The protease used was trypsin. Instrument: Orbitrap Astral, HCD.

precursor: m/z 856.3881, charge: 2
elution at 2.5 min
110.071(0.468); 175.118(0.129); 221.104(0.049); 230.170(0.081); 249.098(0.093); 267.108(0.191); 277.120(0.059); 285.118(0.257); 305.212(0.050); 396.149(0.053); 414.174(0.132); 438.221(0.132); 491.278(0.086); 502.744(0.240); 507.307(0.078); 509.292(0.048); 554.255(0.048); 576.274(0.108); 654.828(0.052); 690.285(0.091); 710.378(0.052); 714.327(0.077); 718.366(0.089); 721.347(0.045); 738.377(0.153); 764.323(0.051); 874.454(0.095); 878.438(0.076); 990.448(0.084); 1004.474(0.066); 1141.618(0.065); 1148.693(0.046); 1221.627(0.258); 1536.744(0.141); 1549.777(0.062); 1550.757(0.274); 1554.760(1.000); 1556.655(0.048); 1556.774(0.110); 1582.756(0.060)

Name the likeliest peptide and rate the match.
1) [+304.2071]-TTAC[+57.0215]HEFFEHE | 0.99

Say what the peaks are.
110.071: immonium H, 285.118: y2, 502.744: b6(2+), 267.108: y2-18, 738.377: b4, 414.174: HEF internal, 438.221: b5(2+), 576.274: b7(2+), 690.285: y5-18, 507.307: b2, 714.327: b9(2+), 1004.474: b6, 396.149: y3-18, 710.378: a4, 305.212: tag ion